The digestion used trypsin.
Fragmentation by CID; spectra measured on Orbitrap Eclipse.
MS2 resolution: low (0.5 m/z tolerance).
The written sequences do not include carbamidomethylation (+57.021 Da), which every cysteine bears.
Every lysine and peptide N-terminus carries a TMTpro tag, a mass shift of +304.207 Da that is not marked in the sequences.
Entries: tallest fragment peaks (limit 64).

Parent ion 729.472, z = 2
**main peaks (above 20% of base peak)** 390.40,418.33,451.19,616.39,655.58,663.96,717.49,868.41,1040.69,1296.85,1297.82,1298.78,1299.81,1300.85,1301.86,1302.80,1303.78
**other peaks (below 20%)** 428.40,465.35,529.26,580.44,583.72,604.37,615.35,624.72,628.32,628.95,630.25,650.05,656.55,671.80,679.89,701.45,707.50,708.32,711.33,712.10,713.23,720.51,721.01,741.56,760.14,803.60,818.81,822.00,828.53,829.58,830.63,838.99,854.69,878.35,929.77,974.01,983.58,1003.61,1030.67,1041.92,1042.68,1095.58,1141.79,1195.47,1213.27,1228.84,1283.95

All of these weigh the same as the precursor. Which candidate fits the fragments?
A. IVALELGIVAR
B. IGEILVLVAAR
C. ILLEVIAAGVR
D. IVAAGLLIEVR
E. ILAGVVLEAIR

IGEILVLVAAR, option B.

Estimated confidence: 99%
Ions assigned: 390.40 a1; 418.33 b1; 529.26 y5; 604.37 b3; 628.32 y6; 717.49 b4; 720.51 prec-H2O(2+); 741.56 y7; 830.63 b5; 854.69 y8; 929.77 b6; 983.58 y9; 1040.69 y10; 1042.68 b7; 1141.79 b8; 1283.95 b10